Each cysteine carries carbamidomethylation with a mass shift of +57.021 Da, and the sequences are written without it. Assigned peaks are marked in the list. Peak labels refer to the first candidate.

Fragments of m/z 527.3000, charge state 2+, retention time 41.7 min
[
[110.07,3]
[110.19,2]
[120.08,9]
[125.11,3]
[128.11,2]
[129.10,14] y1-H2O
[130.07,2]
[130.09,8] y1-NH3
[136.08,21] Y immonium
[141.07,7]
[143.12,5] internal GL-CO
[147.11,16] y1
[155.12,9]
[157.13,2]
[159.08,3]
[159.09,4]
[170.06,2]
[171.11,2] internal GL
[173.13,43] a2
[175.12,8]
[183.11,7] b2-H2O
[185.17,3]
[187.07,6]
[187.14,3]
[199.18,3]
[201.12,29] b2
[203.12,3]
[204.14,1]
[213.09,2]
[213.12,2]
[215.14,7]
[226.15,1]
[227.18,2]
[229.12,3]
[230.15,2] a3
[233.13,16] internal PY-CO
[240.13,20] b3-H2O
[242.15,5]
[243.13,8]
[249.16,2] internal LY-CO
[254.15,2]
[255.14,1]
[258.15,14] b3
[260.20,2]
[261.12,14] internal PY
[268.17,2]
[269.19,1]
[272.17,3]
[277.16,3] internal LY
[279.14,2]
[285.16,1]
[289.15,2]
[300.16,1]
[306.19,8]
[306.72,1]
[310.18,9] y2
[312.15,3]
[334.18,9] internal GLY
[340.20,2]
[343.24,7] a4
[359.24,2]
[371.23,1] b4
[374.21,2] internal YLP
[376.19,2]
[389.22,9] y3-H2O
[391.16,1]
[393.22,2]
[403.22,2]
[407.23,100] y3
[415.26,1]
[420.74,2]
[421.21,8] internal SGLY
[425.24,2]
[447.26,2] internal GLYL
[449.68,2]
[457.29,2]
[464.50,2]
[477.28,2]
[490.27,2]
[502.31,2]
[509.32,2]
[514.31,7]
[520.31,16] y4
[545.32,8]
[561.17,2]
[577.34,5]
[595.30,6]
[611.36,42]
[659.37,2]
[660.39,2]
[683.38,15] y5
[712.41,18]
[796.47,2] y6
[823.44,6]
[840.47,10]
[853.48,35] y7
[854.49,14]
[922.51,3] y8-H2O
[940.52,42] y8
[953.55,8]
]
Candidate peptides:
1) ISGLYLPYK - 90%
Mods: none
Chemical formula: C52H80N10O13
Mass error: -4.9 ppm
Share of listed intensity explained: 62%
Bond coverage: 8 of 8
Protein match: 5'-nucleotidase (NT5E, P21589)
Neutral mass: 1052.585 Da
Order not shown by the fragments: none

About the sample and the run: Organism of origin: Homo sapiens. Precursor fragmentation: HCD.